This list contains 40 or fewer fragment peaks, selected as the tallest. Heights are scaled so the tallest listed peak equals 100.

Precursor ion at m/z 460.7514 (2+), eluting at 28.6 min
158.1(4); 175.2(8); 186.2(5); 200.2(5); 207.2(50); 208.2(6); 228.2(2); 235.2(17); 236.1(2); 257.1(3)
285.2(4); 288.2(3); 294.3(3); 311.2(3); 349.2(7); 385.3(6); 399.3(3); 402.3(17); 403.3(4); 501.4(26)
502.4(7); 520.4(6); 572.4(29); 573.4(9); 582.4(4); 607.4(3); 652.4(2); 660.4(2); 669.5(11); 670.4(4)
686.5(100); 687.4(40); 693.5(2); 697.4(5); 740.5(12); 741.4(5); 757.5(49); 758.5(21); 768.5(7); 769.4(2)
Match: YANAVNIR
Match confidence: confident, 99%
Lower-ranked matches: -
Molecular formula: C40H65N13O12 | Error: +0.7 ppm | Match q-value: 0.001 | Observed mass: 919.488 Da | Order taken from the database: none
Interpreted peaks: 158.1 is y1-NH3; 175.2 is y1; 207.2 is a2; 235.2 is b2; 288.2 is y2; 349.2 is b3; 385.3 is y3-NH3; 402.3 is y3; 501.4 is y4; 572.4 is y5; 573.4 is y5 isotope; 669.5 is y6-NH3; 670.4 is y6-NH3 isotope; 686.5 is y6; 687.4 is y6 isotope; 740.5 is y7-NH3; 741.4 is y7-NH3 isotope; 757.5 is y7; 758.5 is y7 isotope

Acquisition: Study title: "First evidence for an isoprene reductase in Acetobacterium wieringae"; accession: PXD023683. Digest: trypsin. Fragmentation: HCD; instrument: Orbitrap Fusion Lumos. Fragment m/z values are accurate only to about 0.5.